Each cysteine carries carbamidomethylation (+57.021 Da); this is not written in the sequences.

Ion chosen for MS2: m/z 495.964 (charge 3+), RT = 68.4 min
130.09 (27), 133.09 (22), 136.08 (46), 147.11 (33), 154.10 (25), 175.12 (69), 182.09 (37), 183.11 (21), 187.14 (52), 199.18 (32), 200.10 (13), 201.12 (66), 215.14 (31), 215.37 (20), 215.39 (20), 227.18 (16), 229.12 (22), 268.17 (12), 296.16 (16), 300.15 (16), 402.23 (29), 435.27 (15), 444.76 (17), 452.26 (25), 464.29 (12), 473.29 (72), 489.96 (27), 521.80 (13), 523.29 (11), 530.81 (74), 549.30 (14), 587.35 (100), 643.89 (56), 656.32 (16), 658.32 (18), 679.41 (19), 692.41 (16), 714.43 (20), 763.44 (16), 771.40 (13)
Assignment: QAIIDTITTVVRR
Estimated confidence: near certain, 99%
Calculated mass: 1484.8675 Da; Cleavages seen: 6 of 12; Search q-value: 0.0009; Observed mass: 1484.870 Da; Residues whose order the peaks leave open: T6-R12
Peak identities:
| m/z | ion |
|---|---|
| 175.12 | y1 |
| 182.09 | b2-H2O |
| 183.11 | internal-TV-H2O |
| 187.14 | internal-TI-CO |
| 199.18 | internal-II-CO |
| 200.10 | b2 |
| 201.12 | internal-TV |
| 215.14 | internal-TI |
| 227.18 | internal-II |
| 229.12 | internal-ID |
| 296.16 | b3-NH3 |
| 464.29 | y8-H2O++ |
| 473.29 | y8++ |
| 489.96 | precursor-H2O+++ |
| 521.80 | y9-H2O++ |
| 523.29 | b5-H2O |
| 530.81 | y9++ |
| 587.35 | y10++ |
| 643.89 | y11++ |
| 679.41 | y12++ |
| 714.43 | y6-NH3 |

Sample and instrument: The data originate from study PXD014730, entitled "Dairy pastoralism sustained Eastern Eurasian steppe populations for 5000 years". Experimental condition: organism: Homo sapiens (ancient); material: dental calculus; extract: demineralized, SP3 protein extraction. Digestion of the proteins employed trypsin. Instrument for these spectra: Q Exactive.